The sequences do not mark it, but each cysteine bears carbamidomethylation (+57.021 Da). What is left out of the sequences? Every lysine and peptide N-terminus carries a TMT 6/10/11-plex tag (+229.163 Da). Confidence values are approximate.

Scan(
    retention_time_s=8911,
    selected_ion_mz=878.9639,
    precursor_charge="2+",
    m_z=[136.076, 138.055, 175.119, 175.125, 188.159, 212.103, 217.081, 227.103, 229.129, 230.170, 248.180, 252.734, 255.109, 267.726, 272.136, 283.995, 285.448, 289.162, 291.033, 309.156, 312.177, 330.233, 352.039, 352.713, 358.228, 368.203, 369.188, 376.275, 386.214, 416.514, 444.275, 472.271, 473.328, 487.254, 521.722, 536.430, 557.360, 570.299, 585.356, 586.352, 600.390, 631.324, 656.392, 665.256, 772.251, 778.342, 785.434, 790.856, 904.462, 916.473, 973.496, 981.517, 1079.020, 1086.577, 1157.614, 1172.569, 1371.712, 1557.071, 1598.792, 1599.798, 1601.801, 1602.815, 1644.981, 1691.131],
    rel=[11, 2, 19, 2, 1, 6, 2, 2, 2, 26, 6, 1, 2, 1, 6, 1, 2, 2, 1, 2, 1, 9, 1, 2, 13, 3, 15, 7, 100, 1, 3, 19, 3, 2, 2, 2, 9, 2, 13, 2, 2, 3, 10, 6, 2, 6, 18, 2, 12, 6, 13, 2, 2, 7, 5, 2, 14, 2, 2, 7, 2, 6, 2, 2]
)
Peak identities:
m/z 175.12: y1
m/z 212.10: internal-PN
m/z 230.17: whole tag
m/z 272.14: y2-NH3
m/z 289.16: y2
m/z 330.23: a1
m/z 358.23: b1
m/z 368.20: y3-H2O
m/z 369.19: y3-NH3
m/z 386.21: y3
m/z 444.28: a2
m/z 472.27: b2
m/z 557.36: a3
m/z 585.36: b3
m/z 656.39: b4
m/z 785.43: b5
m/z 916.47: b6
m/z 973.50: b7
m/z 1086.58: b8
m/z 1157.61: b9
m/z 1172.57: y11
m/z 1371.71: b11
Plausible peptides:
* QNLAEMGLAVDPNR (prob. 0.99)
Chemical formula: C71[13C]4H126N21[15N]O24S | Calculated mass: 1755.9141 Da | Bond coverage: 12 of 13 | Protein match: Nucleolar protein 16 (NOP16, Q9Y3C1)

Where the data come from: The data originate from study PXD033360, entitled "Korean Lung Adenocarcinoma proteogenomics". organism=Homo sapiens. Recorded for this sample: material: lung tissue; clinical group: never-smoker lung adenocarcinoma without EGFR or ALK alteration; extract: tryptic peptides, high-pH reversed-phase fraction, global proteome; fraction: 15. Protein digestion was performed with trypsin. Instrument: Q Exactive (fragmentation by HCD).